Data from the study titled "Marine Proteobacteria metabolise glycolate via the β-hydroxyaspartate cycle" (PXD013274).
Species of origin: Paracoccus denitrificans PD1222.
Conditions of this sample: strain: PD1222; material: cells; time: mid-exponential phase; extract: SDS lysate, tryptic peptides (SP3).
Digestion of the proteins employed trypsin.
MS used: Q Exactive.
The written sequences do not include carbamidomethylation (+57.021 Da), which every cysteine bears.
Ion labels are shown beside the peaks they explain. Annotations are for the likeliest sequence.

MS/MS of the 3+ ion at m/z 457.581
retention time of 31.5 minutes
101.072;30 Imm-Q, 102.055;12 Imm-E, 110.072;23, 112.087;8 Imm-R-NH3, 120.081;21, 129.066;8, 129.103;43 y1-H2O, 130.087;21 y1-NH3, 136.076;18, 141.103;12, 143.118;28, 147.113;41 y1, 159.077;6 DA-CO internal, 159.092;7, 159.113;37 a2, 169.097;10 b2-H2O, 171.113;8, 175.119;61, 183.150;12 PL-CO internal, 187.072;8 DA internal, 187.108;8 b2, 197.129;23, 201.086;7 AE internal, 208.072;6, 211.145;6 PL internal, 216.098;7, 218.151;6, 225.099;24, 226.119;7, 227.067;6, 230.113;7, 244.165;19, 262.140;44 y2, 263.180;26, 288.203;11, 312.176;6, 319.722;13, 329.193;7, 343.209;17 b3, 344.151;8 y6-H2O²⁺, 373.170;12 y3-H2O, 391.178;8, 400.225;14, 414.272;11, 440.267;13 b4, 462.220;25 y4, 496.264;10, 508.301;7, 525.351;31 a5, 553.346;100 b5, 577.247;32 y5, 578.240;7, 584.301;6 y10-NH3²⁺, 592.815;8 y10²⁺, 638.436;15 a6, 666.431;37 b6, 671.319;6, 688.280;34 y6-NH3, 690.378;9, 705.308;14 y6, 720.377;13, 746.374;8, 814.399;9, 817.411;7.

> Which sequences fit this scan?
SVRPLLQDAEDK - secure

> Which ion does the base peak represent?
m/z: 553.346 | Ion: b5 | Description: the first 5 residues (SVRPL), charge 1+

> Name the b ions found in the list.
b2, b3, b4, b5 and b6.

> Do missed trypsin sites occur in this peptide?
It has none.

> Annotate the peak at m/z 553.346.
At m/z 553.346: b5, corresponding to the first 5 residues (SVRPL), charge 1+.